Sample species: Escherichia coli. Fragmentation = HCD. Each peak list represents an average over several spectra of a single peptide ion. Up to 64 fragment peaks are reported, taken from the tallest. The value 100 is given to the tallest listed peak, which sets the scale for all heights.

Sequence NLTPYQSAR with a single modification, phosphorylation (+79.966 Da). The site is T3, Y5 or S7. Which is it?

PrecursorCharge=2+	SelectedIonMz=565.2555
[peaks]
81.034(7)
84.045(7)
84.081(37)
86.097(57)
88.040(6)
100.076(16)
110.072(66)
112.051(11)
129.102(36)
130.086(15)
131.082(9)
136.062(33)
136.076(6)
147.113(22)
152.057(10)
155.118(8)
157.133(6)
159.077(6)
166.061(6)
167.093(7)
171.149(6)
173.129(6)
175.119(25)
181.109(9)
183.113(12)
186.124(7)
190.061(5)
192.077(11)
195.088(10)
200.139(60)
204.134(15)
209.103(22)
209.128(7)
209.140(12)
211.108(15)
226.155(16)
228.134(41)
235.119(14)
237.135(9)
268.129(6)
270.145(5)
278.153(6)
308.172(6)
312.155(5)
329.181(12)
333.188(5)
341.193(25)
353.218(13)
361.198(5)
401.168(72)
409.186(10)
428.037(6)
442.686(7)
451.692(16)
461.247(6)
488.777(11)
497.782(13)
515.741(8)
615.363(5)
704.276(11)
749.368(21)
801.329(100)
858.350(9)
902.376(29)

Fits Y5, not T3: b3 at 329.181, y6²⁺ at 401.168 and y6 at 801.329. Looking at y3 at 333.188 and y4 at 461.247, the match is with Y5, not with S7. The peptide is NLTPY(+79.97)QSAR; the site is Y5.

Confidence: secure
Annotated peaks:
84.045: immonium Q-NH3
86.097: immonium L/I
131.082: int. SA-CO
136.076: immonium Y
159.077: int. SA
175.119: y1
200.139: a2
211.108: b2-NH3
228.134: b2
312.155: b3-NH3
329.181: b3
333.188: y3
401.168: y6²⁺
442.686: y7-H2O²⁺
451.692: y7²⁺
461.247: y4
704.276: y5
801.329: y6
902.376: y7